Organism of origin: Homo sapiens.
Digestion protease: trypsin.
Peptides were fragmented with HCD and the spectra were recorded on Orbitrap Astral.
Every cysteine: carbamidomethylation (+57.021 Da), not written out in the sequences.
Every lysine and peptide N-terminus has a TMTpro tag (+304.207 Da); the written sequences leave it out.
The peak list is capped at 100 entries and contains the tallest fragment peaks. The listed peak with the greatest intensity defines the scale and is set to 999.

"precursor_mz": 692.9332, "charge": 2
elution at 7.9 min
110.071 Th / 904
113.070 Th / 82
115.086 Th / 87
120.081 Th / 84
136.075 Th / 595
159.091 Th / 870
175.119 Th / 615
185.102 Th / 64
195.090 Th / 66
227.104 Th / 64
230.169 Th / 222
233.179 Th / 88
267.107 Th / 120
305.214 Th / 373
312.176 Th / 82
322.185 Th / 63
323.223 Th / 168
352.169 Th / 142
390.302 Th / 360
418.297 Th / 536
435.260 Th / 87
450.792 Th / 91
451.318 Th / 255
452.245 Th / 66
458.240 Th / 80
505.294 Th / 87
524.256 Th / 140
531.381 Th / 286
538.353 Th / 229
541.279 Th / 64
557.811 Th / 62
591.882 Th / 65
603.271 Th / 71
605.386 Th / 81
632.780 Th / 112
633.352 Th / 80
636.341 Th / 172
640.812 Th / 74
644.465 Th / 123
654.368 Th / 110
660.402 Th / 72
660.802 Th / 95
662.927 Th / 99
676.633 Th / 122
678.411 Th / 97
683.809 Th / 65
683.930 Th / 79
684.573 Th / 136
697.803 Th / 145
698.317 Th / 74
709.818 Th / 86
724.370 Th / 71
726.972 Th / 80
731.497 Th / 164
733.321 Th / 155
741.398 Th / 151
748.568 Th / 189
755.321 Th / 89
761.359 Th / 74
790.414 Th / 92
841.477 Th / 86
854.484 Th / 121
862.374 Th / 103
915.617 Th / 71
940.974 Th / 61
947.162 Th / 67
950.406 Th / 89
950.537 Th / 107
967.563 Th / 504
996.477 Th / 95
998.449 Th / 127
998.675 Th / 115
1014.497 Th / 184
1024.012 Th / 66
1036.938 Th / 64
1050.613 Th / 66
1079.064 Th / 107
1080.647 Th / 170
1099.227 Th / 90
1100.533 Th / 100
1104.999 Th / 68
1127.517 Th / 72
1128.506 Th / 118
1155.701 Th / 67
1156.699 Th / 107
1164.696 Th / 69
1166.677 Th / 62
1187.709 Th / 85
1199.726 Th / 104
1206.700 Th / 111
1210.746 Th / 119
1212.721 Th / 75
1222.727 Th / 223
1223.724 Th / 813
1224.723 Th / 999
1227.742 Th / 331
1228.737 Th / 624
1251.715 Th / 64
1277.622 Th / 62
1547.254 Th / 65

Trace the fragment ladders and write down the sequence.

For precursor m/z 692.9332 and charge 2+: neutral mass 1383.852 Da.

y ladder (C-terminus first), start = water + proton (19.018):
y1 175.119: +156.101 = R
y2 312.176: +137.057 = H
y(n) 541.279: +229.103 = a gap (could be Q + T, in either order)
y(n) 654.368: +113.089 = L/I
y(n) 741.398: +87.030 = S
y(n) 854.484: +113.086 = L/I
y(n) 967.563: +113.079 = L/I
Last y ion to whole peptide (MH+): 417.30 = L/I with the terminal +304.21

With a proton (1.007) as the starting point, the b ladder from the N-terminus reads:
b1 418.297: +417.290 = L/I with the terminal +304.21
b2 531.381: +113.084 = L/I
b3 644.465: +113.084 = L/I
b4 731.497: +87.032 = S
b6 915.617: +184.120 = a gap (could be A + L/I, in either order)
b(n) 1210.746: +295.129 = a gap, not read here
Difference between MH+ less water and the last b ion: 156.10 = R

From b 915.617, y 541.279 and the neutral mass: 71.03 = A
From b 915.617, y 312.176 and the neutral mass: 158.07 = a gap (could be A + S, or G + T, in either order)

These singly charged ions give only part of the sequence: LLLSLA<gap 158.07>HR. Any L could be I.

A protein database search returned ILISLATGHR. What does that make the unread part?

TG weighs 158.069, for the gap of 158.07.
Peptide mass: 1383.852 Da (calculated).

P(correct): 99%
Interpreted peaks:
y1	175.119
y2	312.176
y5	541.279
y6	654.368
y7	741.398
y8	854.484
y9	967.563
b1	418.297
b2	531.381
b3	644.465
b4	731.497
b6	915.617
b9	1210.746
y3-NH3	352.169
y5-NH3	524.256
y7-NH3	724.370
y9-NH3	950.537
a1	390.302
precursor-H2O 2+	683.930
imm(H)	110.071
cleaved tag	305.214